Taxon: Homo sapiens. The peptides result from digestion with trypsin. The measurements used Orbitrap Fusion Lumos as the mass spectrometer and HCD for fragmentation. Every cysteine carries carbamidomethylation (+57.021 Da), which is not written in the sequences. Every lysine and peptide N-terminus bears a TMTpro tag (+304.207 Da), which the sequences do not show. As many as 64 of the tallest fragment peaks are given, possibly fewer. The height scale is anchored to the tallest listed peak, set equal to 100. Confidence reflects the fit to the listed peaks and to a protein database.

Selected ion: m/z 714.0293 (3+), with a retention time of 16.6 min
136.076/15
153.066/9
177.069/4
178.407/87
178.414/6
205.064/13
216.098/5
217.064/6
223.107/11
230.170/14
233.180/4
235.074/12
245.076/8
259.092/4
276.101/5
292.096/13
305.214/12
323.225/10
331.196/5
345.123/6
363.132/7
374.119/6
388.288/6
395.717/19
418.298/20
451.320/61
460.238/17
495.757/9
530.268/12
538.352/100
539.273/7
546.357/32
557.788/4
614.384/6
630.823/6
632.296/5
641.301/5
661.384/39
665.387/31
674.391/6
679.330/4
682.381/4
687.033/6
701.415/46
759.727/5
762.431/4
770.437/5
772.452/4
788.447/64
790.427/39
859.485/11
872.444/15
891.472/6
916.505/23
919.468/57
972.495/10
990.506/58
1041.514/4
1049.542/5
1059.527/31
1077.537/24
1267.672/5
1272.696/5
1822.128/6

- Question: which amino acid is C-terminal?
  K (lysine).

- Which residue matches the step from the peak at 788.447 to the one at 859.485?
  For a gap of 71.038, the match is alanine (A), with residue mass 71.037.

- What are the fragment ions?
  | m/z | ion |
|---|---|
| 451.32 | y_1 +K |
| 538.35 | y_2 +S |
| 701.42 | y_3 +Y |
| 788.45 | y_4 +S |
| 859.49 | y_5 +A |
| 916.51 | y_6 +G |
| 418.30 | b_1 +L |
| 546.36 | b_2 +Q |
| 661.38 | b_3 +D |
| 790.43 | b_4 +E |
| 919.47 | b_5 +E |
| 990.51 | b_6 +A |
| 1077.54 | b_7 +S |
| 770.44 | y_4-H2O |
| 972.50 | b_6-H2O |
| 1059.53 | b_7-H2O |
| 762.43 | a_4 |
| 891.47 | a_5 |
| 1049.54 | a_7 |
| 177.07 | M(+15.99)G-CO internal |
| 205.06 | M(+15.99)G internal |
| 216.10 | GAS internal |
| 217.06 | SM(+15.99)-H2O internal |
| 235.07 | SM(+15.99) internal |
| 245.08 | DE internal |
| 259.09 | EE internal |
| 276.10 | M(+15.99)GA internal |
| 292.10 | SM(+15.99)G internal |
| 363.13 | ASM(+15.99)G internal |
| 374.12 | DEE internal |
| 136.08 | imm(Y) |
| 305.21 | tag ion |

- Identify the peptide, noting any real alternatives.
  LQDEEASM(+15.99)GASYSK
Certainty: very strong, 99%

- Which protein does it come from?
  Fanconi anemia group D2 protein (FANCD2, Q9BXW9), residues 120 to 133.

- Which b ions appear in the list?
  b1, b2, b3, b4, b5, b6 and b7.